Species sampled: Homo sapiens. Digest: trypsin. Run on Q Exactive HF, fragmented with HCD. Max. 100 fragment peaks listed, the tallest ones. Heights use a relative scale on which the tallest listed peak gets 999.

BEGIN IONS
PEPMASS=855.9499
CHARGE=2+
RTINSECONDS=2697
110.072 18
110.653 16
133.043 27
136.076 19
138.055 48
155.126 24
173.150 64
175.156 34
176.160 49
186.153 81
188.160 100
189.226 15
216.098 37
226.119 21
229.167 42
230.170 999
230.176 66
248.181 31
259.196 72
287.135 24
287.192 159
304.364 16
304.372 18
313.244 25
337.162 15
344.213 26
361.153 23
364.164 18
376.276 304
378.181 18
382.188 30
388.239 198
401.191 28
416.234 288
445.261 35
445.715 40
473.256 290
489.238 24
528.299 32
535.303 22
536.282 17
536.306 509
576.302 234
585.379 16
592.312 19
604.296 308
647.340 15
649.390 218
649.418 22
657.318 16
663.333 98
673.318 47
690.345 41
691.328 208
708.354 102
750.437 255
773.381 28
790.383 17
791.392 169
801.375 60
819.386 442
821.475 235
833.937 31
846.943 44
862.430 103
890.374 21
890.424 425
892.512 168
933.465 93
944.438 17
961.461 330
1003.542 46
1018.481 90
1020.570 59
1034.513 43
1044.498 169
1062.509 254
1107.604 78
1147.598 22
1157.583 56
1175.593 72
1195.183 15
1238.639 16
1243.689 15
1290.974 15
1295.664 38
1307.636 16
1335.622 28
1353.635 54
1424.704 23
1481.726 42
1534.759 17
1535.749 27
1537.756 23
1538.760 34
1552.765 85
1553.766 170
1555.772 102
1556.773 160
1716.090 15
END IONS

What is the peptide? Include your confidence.
[+229.1629]-GEGMSQAATIC[+57.0215]K[+229.1629]
Probability correct: 0.99

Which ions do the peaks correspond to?
133.043 = immonium C(cam); 216.098 = int. SQ; 230.170 = whole tag; 259.196 = a1; 287.135 = int. SQA; 287.192 = b1; 376.276 = y1; 388.239 = a2; 416.234 = b2; 445.261 = a3; 473.256 = b3; 536.306 = y2; 576.302 = a4; 604.296 = b4; 649.390 = y3; 663.333 = a5; 673.318 = b5-H2O; 691.328 = b5; 750.437 = y4; 791.392 = a6; 801.375 = b6-H2O; 819.386 = b6; 821.475 = y5; 846.943 = precursor-H2O++; 862.430 = a7; 890.424 = b7; 892.512 = y6; 933.465 = a8; 944.438 = b8-NH3; 961.461 = b8; 1003.542 = y7-NH3; 1020.570 = y7; 1034.513 = a9; 1044.498 = b9-H2O; 1062.509 = b9; 1107.604 = y8; 1147.598 = a10; 1157.583 = b10-H2O; 1175.593 = b10; 1238.639 = y9; 1295.664 = y10; 1307.636 = a11; 1335.622 = b11; 1424.704 = y11

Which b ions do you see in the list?
b1, b2, b3, b4, b5, b6, b7, b8, b9, b10 and b11.

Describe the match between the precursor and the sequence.
Calculation gives m/z 855.9496, hence an error of +0.4 ppm.

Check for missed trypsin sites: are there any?
It has none.

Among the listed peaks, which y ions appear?
y1, y2, y3, y4, y5, y6, y7, y8, y9, y10 and y11.